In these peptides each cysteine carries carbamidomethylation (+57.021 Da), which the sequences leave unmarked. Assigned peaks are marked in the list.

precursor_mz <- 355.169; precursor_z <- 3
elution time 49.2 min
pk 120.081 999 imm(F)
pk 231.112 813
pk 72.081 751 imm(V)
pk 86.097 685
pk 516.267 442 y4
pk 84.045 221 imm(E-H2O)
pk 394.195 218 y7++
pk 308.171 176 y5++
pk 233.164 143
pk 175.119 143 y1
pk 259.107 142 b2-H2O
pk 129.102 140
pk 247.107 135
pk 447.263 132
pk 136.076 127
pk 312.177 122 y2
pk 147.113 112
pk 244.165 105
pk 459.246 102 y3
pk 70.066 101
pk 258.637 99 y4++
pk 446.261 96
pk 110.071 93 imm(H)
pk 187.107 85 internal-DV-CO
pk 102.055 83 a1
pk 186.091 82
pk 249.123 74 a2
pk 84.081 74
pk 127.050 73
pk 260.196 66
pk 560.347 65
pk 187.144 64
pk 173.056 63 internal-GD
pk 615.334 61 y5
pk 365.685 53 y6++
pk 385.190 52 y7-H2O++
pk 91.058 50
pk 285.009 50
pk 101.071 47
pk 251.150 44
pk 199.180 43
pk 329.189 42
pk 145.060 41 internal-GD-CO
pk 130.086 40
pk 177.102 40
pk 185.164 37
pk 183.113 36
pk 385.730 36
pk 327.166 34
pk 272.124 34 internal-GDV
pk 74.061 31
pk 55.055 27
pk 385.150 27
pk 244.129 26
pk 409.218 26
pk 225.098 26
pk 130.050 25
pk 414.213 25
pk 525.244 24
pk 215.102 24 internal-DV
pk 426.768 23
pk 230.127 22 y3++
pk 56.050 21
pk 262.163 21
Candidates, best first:
- EFGDVGFHR (confidence 99%)
Modified residues: none
Calculated monoisotopic mass: 1062.4883 Da
Residues whose order the peaks leave open: E1-F2

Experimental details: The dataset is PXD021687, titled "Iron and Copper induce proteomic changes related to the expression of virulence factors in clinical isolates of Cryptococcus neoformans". Organism of origin: Cryptococcus neoformans VNI. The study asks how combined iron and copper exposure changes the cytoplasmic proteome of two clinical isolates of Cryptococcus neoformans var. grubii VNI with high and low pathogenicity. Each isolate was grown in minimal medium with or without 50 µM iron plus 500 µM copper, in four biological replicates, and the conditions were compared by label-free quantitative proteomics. Experimental condition: strain: clinical isolate 2807 (VNI); material: cytoplasmic protein extract of yeast cells; medium: minimal medium. Digest: trypsin. The mass spectrometer was Q Exactive HF.